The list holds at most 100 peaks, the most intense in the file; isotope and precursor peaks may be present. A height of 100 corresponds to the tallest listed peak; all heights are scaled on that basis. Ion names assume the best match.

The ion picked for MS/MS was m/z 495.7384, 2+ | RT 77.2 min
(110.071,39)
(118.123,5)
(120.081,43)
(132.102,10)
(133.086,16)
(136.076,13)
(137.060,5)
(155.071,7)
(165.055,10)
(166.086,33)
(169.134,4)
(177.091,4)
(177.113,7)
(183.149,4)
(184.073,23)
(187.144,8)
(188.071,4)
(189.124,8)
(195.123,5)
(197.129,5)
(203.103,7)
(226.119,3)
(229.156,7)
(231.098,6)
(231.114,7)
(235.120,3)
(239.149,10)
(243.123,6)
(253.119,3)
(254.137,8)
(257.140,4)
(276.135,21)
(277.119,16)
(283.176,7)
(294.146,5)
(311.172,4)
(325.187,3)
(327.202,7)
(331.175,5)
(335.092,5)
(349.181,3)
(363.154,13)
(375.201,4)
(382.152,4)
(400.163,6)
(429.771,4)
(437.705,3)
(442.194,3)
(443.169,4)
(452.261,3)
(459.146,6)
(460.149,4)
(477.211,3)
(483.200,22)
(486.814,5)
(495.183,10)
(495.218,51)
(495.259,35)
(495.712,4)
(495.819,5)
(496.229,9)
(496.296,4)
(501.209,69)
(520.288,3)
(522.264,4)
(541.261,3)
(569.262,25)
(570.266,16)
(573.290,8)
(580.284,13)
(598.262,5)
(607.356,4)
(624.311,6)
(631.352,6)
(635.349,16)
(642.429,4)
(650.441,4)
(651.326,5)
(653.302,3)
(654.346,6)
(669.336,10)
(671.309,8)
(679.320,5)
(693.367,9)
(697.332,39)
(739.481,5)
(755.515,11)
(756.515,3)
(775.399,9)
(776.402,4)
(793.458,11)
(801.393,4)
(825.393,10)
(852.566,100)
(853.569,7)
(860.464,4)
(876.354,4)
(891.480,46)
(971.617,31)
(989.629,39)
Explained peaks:
166.086	y1
294.146	y2
400.163	b3
501.209	b4
598.262	b5
697.332	b6
825.393	b7
276.135	y2-H2O
277.119	y2-NH3
375.201	y3-H2O
382.152	b3-H2O
483.200	b4-H2O
679.320	b6-H2O
257.140	a2
570.266	a5
669.336	a6
325.187	int(PVQ)
110.071	immonium H
120.081	immonium F
Best match: HFDTPVQF
Assignment confidence: fairly high
Molecular formula: C47H63N11O13 | Theoretical neutral mass: 989.4607 Da | Error: +1.6 ppm | Explained intensity: 30% | Backbone bonds with an ion: 5 of 7 | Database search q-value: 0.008 | Organism: Homo sapiens | Residues whose order the peaks leave open: H1-D3

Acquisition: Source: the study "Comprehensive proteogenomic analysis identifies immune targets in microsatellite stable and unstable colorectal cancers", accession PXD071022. Organism of origin: Homo sapiens. The sample: material: primary tumor tissue (sigmoid colon); clinical group: colon adenocarcinoma; extract: HLA class I peptides (W6/32 immunoprecipitation). The peptides were not produced by a protease digestion step. The mass spectrometer used for acquisition was Orbitrap Ascend.